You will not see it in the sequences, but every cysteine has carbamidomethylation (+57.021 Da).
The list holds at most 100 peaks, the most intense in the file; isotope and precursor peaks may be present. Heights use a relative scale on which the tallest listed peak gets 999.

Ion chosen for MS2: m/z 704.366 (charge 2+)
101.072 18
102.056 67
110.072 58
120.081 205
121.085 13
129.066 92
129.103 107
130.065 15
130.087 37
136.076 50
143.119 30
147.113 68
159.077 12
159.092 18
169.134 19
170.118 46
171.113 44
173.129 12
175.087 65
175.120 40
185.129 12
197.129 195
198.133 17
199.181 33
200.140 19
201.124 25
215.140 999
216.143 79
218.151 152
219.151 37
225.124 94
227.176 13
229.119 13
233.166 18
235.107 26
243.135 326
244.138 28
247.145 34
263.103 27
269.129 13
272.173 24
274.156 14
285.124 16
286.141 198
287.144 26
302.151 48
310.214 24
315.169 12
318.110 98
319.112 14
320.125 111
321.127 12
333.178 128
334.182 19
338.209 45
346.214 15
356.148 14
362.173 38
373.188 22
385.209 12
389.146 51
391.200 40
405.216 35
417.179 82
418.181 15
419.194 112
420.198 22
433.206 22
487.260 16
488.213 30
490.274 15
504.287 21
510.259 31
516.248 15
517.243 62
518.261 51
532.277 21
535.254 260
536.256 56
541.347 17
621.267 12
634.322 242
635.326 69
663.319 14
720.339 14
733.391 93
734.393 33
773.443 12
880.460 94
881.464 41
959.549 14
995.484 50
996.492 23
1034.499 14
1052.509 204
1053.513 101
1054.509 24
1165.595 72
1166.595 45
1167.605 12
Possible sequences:
1) EIIGDFVVW[Oxidation]DAK (fairly high)
Modified residues: oxidation on W9
Calculated mass: 1406.7082 Da
Explained intensity: 83%
Bond coverage: 10 of 11
Fragment ions: y1 +K 147.11, y2 +A 218.15, y3 +D 333.18, y4 +W[Oxidation] 535.25, y5 +V 634.32, y6 +V 733.39, y7 +F 880.46, y8 +D 995.48, y9 +G 1052.51, y10 +I 1165.60, b2 +EI 243.14, y1-H2O 129.10, y1-NH3 130.09, y2-H2O 200.14, y2-NH3 201.12, y3-H2O 315.17, y4-H2O 517.24, y9-H2O 1034.50, b2-H2O 225.12, b3-H2O 338.21, b5-H2O 510.26, a1 102.06, a2 215.14, internal-IG-CO 143.12, internal-IG 171.11, internal-II-CO 199.18, internal-FV-CO 219.15, internal-II 227.18, internal-DF-CO 235.11, internal-FV 247.15, internal-DF 263.10, internal-VW[Oxidation]-CO 274.16, internal-IGD 286.14, internal-VW[Oxidation] 302.15, internal-W[Oxidation]D 318.11, internal-GDF 320.13, internal-FVV 346.21, internal-DFV 362.17, internal-W[Oxidation]DA 389.15, internal-VW[Oxidation]D 417.18, internal-GDFV 419.19, internal-IGDF 433.21, internal-VW[Oxidation]DA 488.21, internal-VVW[Oxidation]D 516.25, imm F 120.08, imm W 159.09, imm F M+1 121.09, a2 M+1 216.14, b2 M+1 244.14, internal-IGD M+1 287.14, internal-W[Oxidation]D M+1 319.11, internal-GDF M+1 321.13, y3 M+1 334.18, internal-VW[Oxidation]D M+1 418.18, internal-GDFV M+1 420.20, y4 M+1 536.26, y5 M+1 635.33, y6 M+1 734.39, y7 M+1 881.46, y8 M+1 996.49, y9 M+1 1053.51, y9 M+2 1054.51, y10 M+1 1166.60, y10 M+2 1167.61

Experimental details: Organisms in this study: Candidatus Kuenenia stuttgartensis and Candidatus Brocadia sapporoensis. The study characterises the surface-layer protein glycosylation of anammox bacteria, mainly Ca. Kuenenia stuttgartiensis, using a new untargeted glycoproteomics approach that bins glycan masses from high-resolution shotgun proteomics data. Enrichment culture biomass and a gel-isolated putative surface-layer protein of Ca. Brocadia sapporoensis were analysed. The sample: material: enrichment culture biomass. Digestion was done with trypsin. The instrument was Q Exactive, and the fragmentation method was HCD.